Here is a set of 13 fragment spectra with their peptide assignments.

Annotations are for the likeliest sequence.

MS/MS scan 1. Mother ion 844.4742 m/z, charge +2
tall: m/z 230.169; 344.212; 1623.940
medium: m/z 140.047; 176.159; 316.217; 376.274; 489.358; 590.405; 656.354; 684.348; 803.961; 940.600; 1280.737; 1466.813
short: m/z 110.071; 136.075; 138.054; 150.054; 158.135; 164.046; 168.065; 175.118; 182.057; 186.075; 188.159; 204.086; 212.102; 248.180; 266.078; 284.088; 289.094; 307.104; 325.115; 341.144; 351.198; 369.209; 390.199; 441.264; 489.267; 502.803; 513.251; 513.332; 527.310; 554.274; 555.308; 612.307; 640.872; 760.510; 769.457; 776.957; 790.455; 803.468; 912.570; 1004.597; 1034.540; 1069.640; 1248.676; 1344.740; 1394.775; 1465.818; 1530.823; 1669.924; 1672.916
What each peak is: y1+ (376.274); y2+ (489.358); y3+ (590.405); y5+ (760.510); y7+ (1004.597); y7++ (502.803); y10+ (1344.740); b1+ (344.212); b2+ (441.264); b3+ (555.308); b4+ (684.348); y7-CH4SO+ (940.600); y8-CH4SO+ (1069.640); y10-CH4SO+ (1280.737); b8-CH4SO+ (1034.540); b10-CH4SO+ (1248.676); a1+ (316.217); a3+ (527.310); a4+ (656.354); int(PNE) (341.144); cleaved tag (230.169)
Match: (tmt)-NPNEPM(ox)GITLK(tmt)
Estimated confidence: 99%
Could also be: none
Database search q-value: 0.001
Species: Nematostella vectensis

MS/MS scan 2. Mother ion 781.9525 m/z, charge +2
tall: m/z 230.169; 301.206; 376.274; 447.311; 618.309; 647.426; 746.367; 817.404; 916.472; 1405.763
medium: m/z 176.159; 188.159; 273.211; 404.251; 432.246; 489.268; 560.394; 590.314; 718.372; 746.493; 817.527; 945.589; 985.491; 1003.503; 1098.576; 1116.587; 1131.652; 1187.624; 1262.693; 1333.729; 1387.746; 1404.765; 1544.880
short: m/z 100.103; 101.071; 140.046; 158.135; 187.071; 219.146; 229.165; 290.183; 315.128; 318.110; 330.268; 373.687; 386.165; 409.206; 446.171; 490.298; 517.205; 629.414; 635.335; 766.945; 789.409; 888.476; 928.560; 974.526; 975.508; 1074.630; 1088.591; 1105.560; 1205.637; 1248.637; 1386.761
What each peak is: y1+ (376.274); y2+ (447.311); y3+ (560.394); y4+ (647.426); y5+ (746.493); y6+ (817.527); y7+ (945.589); y8+ (1074.630); y9+ (1131.652); y10+ (1262.693); b1+ (301.206); b2+ (432.246); b3+ (489.268); b4+ (618.309); b5+ (746.367); b6+ (817.404); b7+ (916.472); b8+ (1003.503); b9+ (1116.587); b10+ (1187.624); y4-H2O+ (629.414); y7-NH3+ (928.560); b8-H2O+ (985.491); b9-H2O+ (1098.576); a1+ (273.211); a2+ (404.251); a4+ (590.314); a5+ (718.372); a6+ (789.409); a7+ (888.476); a8+ (975.508); a9+ (1088.591); int(GE) (187.071); int(GEQ) (315.128); int(MGE) (318.110); int(GEQA) (386.165); int(MGEQ) (446.171); imm. Q (101.071); cleaved tag (230.169)
Match: (tmt)-AMGEQAVSLAK(tmt)
Estimated confidence: 99%
Could also be: none
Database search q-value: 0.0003
Species: Nematostella vectensis

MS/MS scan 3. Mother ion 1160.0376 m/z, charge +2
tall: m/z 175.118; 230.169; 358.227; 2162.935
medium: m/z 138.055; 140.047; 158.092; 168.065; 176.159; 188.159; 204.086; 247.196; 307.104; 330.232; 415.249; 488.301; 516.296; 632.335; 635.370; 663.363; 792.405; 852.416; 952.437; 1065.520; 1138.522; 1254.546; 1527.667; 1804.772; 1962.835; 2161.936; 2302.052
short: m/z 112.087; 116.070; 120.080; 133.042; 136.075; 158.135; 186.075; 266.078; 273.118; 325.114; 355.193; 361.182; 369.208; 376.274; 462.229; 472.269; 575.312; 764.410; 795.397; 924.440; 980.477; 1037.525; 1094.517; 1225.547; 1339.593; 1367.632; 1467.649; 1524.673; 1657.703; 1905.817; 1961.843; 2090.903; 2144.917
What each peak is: y1+ (175.118); y3+ (361.182); y4+ (462.229); y5+ (575.312); y6+ (632.335); y7+ (795.397); y8+ (852.416); y9+ (980.477); y10+ (1094.517); y11+ (1254.546); y12+ (1367.632); y13+ (1527.667); y17+ (1961.843); b1+ (358.227); b2+ (415.249); b3+ (516.296); b4+ (663.363); b5+ (792.405); b6+ (952.437); b7+ (1065.520); b8+ (1225.547); b9+ (1339.593); b10+ (1467.649); b11+ (1524.673); y1-NH3+ (158.092); y2-NH3+ (273.118); a1+ (330.232); a3+ (488.301); a4+ (635.370); a5+ (764.410); a6+ (924.440); a7+ (1037.525); imm. R-NH3 (112.087); imm. F (120.080); imm. C(cam) (133.042); imm. Y (136.075); cleaved tag (230.169)
Match: (tmt)-QGTFEC(cam)IC(cam)NQGYGLTADR
Estimated confidence: 99%
Could also be: none
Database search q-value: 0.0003

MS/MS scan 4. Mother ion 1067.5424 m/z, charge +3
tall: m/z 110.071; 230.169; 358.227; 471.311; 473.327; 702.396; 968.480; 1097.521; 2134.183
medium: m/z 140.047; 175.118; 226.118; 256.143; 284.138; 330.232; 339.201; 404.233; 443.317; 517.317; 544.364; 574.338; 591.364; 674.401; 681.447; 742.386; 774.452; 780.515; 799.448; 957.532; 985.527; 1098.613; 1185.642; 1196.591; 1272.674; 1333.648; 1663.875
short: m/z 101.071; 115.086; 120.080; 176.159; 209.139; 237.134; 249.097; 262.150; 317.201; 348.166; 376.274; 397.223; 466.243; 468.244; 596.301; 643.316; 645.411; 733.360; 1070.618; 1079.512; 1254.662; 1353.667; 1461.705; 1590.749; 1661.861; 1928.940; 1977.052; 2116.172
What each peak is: y1+ (175.118); y2+ (262.150); y5+ (643.316); y6+ (742.386); y8+ (968.480); y9+ (1097.521); y10+ (1196.591); y11+ (1333.648); y12+ (1461.705); y13+ (1590.749); y16+ (1928.940); b1+ (317.201); b2+ (404.233); b3+ (517.317); b4+ (574.338); b5+ (702.396); b6+ (799.448); b7+ (985.527); b8+ (1098.613); b9+ (1185.642); b10+ (1272.674); y9-H2O+ (1079.512); b10-H2O+ (1254.662); a5+ (674.401); a7+ (957.532); a8+ (1070.618); int(HV-CO) (209.139); int(QP) (226.118); int(HV) (237.134); int(PW-CO) (256.143); int(PW) (284.138); int(PQI) (339.201); int(PWI) (397.223); int(PQIE) (468.244); int(PQIEQ) (596.301); int(PQIEQH) (733.360); imm. Q (101.071); imm. H (110.071); imm. F (120.080); cleaved tag (230.169)
Match: (tmt)-SSLGQPWISSPQIEQHVEPEVYAFSR
Estimated confidence: 99%
Could also be: none
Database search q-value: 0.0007
Species: Nematostella vectensis

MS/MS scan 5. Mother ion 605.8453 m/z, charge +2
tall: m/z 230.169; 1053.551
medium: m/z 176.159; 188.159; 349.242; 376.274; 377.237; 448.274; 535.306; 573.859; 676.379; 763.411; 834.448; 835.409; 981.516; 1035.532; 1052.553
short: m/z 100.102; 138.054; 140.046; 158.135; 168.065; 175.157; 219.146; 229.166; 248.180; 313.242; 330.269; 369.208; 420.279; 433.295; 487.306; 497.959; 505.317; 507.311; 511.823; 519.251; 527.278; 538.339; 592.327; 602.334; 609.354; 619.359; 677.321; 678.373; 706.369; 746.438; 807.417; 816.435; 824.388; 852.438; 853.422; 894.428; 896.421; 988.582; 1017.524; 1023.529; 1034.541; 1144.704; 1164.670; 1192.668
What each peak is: y1+ (376.274); y2+ (505.317); y3+ (619.359); y4+ (676.379); y5+ (763.411); y6+ (834.448); b1+ (377.237); b2+ (448.274); b3+ (535.306); b4+ (592.327); b5+ (706.369); b6+ (835.409); y2-H2O+ (487.306); y3-NH3+ (602.334); y6-H2O+ (816.435); a1+ (349.242); a2+ (420.279); a3+ (507.311); a5+ (678.373); a6+ (807.417); cleaved tag (230.169)
Match: (tmt)-FASGNEK(tmt)
Estimated confidence: 99%
Could also be: none
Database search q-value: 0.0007
Species: Nematostella vectensis

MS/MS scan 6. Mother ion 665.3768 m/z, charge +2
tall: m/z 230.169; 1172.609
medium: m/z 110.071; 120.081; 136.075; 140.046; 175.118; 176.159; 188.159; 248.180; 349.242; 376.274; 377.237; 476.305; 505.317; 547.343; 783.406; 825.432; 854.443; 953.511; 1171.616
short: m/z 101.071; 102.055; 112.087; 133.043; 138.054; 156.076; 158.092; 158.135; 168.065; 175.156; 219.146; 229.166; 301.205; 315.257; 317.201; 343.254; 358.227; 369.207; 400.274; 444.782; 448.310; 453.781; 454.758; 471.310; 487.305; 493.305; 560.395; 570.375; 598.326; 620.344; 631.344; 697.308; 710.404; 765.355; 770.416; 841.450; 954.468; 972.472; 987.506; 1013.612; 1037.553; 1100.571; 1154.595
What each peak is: y1+ (376.274); y2+ (505.317); y3+ (620.344); y4+ (783.406); y5+ (854.443); y6+ (953.511); b1+ (377.237); b2+ (476.305); b3+ (547.343); b4+ (710.404); b5+ (825.432); b6+ (954.468); y2-H2O+ (487.305); a1+ (349.242); a2+ (448.310); imm. E (102.055); imm. F (120.081); imm. Y (136.075); cleaved tag (230.169)
Match: (tmt)-FVAYDEK(tmt)
Estimated confidence: 99%
Could also be: none
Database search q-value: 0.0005

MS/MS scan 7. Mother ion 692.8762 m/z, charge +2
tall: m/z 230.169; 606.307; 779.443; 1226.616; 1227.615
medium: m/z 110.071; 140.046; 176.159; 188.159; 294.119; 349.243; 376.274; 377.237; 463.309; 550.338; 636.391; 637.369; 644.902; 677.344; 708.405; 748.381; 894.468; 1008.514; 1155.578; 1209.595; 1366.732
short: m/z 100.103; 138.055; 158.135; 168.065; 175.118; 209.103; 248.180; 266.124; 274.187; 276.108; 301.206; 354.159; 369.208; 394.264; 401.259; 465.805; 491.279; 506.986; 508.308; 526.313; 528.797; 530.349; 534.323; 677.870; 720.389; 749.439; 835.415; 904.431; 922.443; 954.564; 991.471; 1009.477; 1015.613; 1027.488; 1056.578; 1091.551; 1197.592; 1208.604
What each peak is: y1+ (376.274); y2+ (463.309); y3+ (550.338); y4+ (637.369); y5+ (708.405); y6+ (779.443); y7+ (894.468); y8+ (1008.514); b1+ (377.237); b2+ (491.279); b3+ (606.307); b4+ (677.344); b5+ (748.381); b6+ (835.415); b7+ (922.443); b8+ (1009.477); b7-H2O+ (904.431); b8-H2O+ (991.471); a1+ (349.243); a5+ (720.389); cleaved tag (230.169)
Match: (tmt)-FNDAASSSK(tmt)
Estimated confidence: 99%
Could also be: none
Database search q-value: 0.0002
Species: Nematostella vectensis

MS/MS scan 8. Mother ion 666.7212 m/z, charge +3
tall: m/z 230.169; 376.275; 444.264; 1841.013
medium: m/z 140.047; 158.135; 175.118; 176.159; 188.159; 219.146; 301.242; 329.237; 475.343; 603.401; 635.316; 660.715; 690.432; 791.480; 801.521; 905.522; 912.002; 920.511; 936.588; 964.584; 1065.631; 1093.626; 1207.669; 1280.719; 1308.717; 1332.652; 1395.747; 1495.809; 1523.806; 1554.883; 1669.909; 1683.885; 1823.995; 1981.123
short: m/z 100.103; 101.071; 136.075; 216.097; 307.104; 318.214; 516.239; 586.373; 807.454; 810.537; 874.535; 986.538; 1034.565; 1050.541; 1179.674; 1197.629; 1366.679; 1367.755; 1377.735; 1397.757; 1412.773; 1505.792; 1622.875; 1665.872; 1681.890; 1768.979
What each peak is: y1+ (376.275); y2+ (475.343); y3+ (603.401); y4+ (690.432); y5+ (791.480); y6+ (905.522); y7+ (1034.565); y8+ (1197.629); y9+ (1554.883); y10+ (1669.909); b1+ (329.237); b2+ (444.264); b3+ (801.521); b4+ (964.584); b5+ (1093.626); b6+ (1207.669); b7+ (1308.717); b8+ (1395.747); b9+ (1523.806); b10+ (1622.875); y3-NH3+ (586.373); b8-H2O+ (1377.735); b9-H2O+ (1505.792); a1+ (301.242); a4+ (936.588); a5+ (1065.631); a6+ (1179.674); a7+ (1280.719); a8+ (1367.755); a9+ (1495.809); precursor-H2O+++ (660.715); int(NT) (216.097); imm. Q (101.071); imm. Y (136.075); cleaved tag (230.169)
Match: (tmt)-VDK(tmt)YENTSQVK(tmt)
Estimated confidence: 99%
Could also be: none
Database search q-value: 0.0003
Species: Nematostella vectensis

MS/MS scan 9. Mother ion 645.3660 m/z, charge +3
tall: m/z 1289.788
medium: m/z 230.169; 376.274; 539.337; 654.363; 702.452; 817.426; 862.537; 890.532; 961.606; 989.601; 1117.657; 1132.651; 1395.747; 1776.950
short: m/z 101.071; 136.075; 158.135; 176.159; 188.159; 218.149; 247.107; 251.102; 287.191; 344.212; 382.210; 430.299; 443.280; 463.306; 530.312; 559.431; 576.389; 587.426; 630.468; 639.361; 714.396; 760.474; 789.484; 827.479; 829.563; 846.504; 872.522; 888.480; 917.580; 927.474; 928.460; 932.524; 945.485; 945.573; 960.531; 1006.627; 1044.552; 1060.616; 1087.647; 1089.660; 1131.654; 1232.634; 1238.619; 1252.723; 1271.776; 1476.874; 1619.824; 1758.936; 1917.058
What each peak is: y1+ (376.274); y2+ (539.337); y3+ (654.363); y4+ (817.426); y5+ (945.485); y6+ (1044.552); y8+ (1232.634); b1+ (587.426); b2+ (702.452); b3+ (789.484); b4+ (890.532); b5+ (989.601); b6+ (1117.657); b8+ (1395.747); y5-H2O+ (927.474); y5-NH3+ (928.460); b4-H2O+ (872.522); a1+ (559.431); a4+ (862.537); a5+ (961.606); a6+ (1089.660); precursor-H2O+++ (639.361); imm. Q (101.071); imm. Y (136.075); cleaved tag (230.169)
Match: (tmt)-K(tmt)DSTVQYDYK(tmt)
Estimated confidence: 99%
Could also be: none
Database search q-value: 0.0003
Species: Nematostella vectensis

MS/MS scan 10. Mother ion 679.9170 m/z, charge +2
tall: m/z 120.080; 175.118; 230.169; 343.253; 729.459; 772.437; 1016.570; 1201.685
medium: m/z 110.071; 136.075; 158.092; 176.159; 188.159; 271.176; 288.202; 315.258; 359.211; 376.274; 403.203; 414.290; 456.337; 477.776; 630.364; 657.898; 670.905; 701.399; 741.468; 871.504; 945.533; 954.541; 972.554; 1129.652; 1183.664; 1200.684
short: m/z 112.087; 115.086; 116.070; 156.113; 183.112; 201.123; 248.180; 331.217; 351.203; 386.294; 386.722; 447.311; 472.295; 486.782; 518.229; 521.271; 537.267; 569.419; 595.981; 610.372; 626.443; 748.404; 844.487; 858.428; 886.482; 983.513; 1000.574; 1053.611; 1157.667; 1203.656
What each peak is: y1+ (175.118); y2+ (288.202); y7+ (729.459); y8+ (844.487); y9+ (945.533); y10+ (1016.570); b1+ (343.253); b2+ (414.290); b4+ (630.364); b5+ (701.399); b6+ (772.437); b7+ (871.504); b8+ (972.554); y1-NH3+ (158.092); y2-NH3+ (271.176); b8-H2O+ (954.541); b9-H2O+ (1053.611); a1+ (315.258); a2+ (386.294); precursor-H2O++ (670.905); int(VT-H2O) (183.112); int(VT) (201.123); imm. R-NH3 (112.087); cleaved tag (230.169)
Match: (tmt)-LATDAAVTVLR
Estimated confidence: 99%
Could also be: none
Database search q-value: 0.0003
Species: Nematostella vectensis

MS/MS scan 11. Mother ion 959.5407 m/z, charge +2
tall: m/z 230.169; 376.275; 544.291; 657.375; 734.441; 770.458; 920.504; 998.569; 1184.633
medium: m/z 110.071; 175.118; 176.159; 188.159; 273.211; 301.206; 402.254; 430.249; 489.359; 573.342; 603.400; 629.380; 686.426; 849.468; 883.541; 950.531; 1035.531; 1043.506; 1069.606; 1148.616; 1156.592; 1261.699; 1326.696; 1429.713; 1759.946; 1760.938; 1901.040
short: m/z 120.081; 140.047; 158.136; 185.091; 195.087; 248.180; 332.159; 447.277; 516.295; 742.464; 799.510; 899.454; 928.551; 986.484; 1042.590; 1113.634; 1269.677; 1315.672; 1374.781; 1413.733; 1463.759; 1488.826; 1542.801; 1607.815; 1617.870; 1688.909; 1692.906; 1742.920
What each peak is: y1+ (376.275); y2+ (489.359); y3+ (603.400); y4+ (734.441); y5+ (849.468); y6+ (920.504); y7+ (1035.531); y8+ (1148.616); y9+ (1261.699); y10+ (1374.781); y11+ (1488.826); y12+ (1617.870); b1+ (301.206); b2+ (430.249); b3+ (544.291); b4+ (657.375); b5+ (770.458); b6+ (883.541); b7+ (998.569); b8+ (1069.606); b9+ (1184.633); b10+ (1315.672); b11+ (1429.713); b12+ (1542.801); a1+ (273.211); a2+ (402.254); a3+ (516.295); a4+ (629.380); a5+ (742.464); precursor-H2O++ (950.531); cleaved tag (230.169)
Match: (tmt)-AENLLLDADMNIK(tmt)
Estimated confidence: 99%
Could also be: none
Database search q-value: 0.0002
Species: Nematostella vectensis

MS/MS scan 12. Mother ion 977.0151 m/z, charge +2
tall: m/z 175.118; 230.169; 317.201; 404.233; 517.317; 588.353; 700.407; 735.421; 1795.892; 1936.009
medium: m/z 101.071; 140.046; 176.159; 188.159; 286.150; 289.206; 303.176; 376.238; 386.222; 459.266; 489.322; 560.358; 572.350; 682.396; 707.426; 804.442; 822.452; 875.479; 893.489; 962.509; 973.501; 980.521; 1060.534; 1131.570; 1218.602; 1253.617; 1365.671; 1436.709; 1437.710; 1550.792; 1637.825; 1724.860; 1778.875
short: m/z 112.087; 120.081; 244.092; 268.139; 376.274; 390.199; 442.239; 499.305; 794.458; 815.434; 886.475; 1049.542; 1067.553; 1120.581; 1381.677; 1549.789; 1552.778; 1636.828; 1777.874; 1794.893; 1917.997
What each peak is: y1+ (175.118); y2+ (303.176); y4+ (459.266); y5+ (572.350); y6+ (700.407); y7+ (815.434); y8+ (886.475); y9+ (973.501); y10+ (1060.534); y11+ (1131.570); y12+ (1218.602); y13+ (1365.671); y14+ (1436.709); y15+ (1549.789); y16+ (1636.828); b1+ (317.201); b2+ (404.233); b3+ (517.317); b4+ (588.353); b5+ (735.421); b6+ (822.452); b7+ (893.489); b8+ (980.521); b9+ (1067.553); b11+ (1253.617); b12+ (1381.677); y2-NH3+ (286.150); y4-NH3+ (442.239); b2-H2O+ (386.222); b3-H2O+ (499.305); b6-H2O+ (804.442); b7-H2O+ (875.479); b8-H2O+ (962.509); b9-H2O+ (1049.542); b10-H2O+ (1120.581); a1+ (289.206); a2+ (376.238); a3+ (489.322); a4+ (560.358); a5+ (707.426); a6+ (794.458); int(DQ) (244.092); imm. Q (101.071); imm. R-NH3 (112.087); imm. F (120.081); cleaved tag (230.169)
Match: (tmt)-SSLAFSASSADQLGVQR
Estimated confidence: 99%
Could also be: none
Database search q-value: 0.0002
Species: Nematostella vectensis

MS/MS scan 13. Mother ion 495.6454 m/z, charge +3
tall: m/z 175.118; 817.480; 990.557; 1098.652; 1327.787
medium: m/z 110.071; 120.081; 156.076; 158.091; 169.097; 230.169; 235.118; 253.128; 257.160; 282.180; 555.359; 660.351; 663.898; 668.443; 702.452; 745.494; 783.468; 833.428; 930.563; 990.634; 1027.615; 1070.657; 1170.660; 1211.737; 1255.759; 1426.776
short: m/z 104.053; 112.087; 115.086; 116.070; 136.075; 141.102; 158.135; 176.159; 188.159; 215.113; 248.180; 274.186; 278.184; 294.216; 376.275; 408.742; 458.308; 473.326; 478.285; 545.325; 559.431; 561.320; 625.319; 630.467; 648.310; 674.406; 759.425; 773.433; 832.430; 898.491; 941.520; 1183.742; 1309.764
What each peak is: y1+ (175.118); y2+ (274.186); y4+ (458.308); y5+ (555.359); y5++ (278.184); y6+ (668.443); y7+ (783.468); y8+ (898.491); b1++ (294.216); b2+ (702.452); b3+ (817.480); b4+ (930.563); b5+ (1027.615); b6+ (1098.652); b7+ (1211.737); y1-NH3+ (158.091); y2-NH3+ (257.160); a1+ (559.431); a6+ (1070.657); a7+ (1183.742); int(PA-CO) (141.102); int(PA) (169.097); int(LPA) (282.180); imm. R-NH3 (112.087); cleaved tag (230.169)
Match: (tmt)-K(tmt)DDLPAIVR
Estimated confidence: 99%
Could also be: none
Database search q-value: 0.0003
Species: Nematostella vectensis

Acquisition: The sample was obtained from Nematostella vectensis. Protease used: trypsin. MS/MS acquired on Q Exactive.